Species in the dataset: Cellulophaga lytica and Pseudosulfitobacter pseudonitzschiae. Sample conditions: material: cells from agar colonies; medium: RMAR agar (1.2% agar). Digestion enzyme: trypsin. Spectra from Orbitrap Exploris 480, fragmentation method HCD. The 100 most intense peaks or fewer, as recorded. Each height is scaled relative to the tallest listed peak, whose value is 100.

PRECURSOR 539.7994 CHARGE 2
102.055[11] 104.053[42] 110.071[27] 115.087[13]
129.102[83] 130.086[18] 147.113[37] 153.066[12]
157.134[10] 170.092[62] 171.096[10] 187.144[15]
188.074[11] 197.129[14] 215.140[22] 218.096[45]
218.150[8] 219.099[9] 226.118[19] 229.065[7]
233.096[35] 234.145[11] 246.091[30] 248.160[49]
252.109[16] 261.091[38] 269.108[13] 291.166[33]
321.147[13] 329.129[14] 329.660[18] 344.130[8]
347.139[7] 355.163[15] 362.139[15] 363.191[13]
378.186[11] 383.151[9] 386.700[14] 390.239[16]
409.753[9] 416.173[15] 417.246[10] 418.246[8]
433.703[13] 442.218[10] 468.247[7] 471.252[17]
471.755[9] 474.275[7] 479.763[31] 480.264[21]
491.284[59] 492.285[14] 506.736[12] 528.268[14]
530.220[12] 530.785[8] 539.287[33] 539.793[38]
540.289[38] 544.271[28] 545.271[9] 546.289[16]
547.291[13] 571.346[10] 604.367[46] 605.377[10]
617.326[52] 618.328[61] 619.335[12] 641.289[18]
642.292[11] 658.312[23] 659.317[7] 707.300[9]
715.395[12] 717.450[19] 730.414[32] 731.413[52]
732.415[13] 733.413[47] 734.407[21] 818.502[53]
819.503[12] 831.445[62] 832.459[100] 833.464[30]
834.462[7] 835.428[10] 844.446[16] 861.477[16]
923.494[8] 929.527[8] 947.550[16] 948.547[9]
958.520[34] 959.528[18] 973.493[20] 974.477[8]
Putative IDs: {"METLIKDTK": "90%"}
Modifications: none
Monoisotopic mass: 1077.5740 Da
Explained intensity: 30%
Backbone bonds with an ion: 8 of 8
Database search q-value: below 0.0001
Organism: Cellulophaga lytica
Neutral mass: 1077.584 Da
Residues the ladder does not order: none
What each peak is:
y1: 147.11
y2: 248.16
y3: 363.19
y4: 491.28
y5: 604.37
y6: 717.45
y7: 818.50
y7(2+): 409.75
y8: 947.55
y8(2+): 474.28
b2: 261.09
b3: 362.14
y1-18: 129.10
y1-17: 130.09
y8-18: 929.53
b3-18: 344.13
a2: 233.10
p-18(2+): 530.79
p(2+): 539.79
imm. E: 102.06
imm. M: 104.05
y4 13C: 492.29
y7 13C: 819.50
y8 13C: 948.55
Probable co-eluting peptide: NMTIAEQAAK, 2+, precursor 538.78. Ions: y2 218.15, b2 246.09, b3 347.14, y4 417.25, y5 546.29, y6 617.33, y7 730.41